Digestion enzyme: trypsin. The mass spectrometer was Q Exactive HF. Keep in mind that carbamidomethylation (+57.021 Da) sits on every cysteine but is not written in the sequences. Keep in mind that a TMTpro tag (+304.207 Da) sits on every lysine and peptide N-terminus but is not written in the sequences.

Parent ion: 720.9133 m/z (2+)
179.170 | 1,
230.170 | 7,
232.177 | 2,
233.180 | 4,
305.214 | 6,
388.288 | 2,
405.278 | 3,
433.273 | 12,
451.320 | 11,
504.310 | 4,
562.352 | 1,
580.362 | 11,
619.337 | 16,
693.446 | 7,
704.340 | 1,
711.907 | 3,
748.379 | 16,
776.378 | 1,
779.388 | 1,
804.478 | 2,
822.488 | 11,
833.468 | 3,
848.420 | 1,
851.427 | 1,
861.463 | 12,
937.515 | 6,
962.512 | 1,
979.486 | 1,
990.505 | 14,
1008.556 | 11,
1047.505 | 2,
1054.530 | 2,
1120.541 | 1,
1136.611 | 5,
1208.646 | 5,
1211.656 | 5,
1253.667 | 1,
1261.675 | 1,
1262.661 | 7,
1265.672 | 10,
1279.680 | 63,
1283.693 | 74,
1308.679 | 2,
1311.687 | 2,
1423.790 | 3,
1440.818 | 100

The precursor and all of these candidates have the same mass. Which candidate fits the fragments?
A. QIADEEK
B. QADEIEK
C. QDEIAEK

Best fit: B
For the b and y ions, the match counts are 6 for A, 12 for B and 6 for C.

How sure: almost certain
Ion assignments: y1+ at 451.320; y2+ at 580.362; y3+ at 693.446; y4+ at 822.488; y5+ at 937.515; y6+ at 1008.556; b1+ at 433.273; b2+ at 504.310; b3+ at 619.337; b4+ at 748.379; b5+ at 861.463; b6+ at 990.505; y2-H2O+ at 562.352; y4-H2O+ at 804.478; a1+ at 405.278; a5+ at 833.468; a6+ at 962.512; p-H2O++ at 711.907; p+ at 1440.818; cleaved tag at 305.214